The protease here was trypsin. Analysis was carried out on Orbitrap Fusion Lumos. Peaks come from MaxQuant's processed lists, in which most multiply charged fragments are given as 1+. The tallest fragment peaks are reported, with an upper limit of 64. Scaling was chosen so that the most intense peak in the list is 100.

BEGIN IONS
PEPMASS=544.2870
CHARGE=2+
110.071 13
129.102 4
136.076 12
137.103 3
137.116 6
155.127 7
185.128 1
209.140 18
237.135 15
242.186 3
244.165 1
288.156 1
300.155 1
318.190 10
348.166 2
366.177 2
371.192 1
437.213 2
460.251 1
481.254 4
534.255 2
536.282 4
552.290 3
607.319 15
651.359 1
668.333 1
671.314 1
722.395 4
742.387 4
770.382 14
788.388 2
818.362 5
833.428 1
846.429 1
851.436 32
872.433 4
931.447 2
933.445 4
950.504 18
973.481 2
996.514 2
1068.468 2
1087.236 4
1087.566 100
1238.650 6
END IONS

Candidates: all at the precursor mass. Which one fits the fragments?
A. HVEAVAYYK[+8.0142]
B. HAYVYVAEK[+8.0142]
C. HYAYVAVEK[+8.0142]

A fits best. Counting the matched b and y ions gives 15 for A, 3 for B and 3 for C.

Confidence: 99%
Assignments: 110.071 is imm. H | 136.076 is imm. Y | 137.116 is y1-H2O | 155.127 is y1 | 209.140 is a2 | 237.135 is b2 | 300.155 is int VEA | 318.190 is y2 | 348.166 is b3-H2O | 366.177 is b3 | 371.192 is int EAVA | 437.213 is b4 | 481.254 is y3 | 536.282 is b5 | 552.290 is y4 | 607.319 is b6 | 651.359 is y5 | 722.395 is y6 | 742.387 is a7 | 770.382 is b7 | 833.428 is y7-H2O | 851.436 is y7 | 933.445 is b8 | 950.504 is y8 | 1087.566 is precursor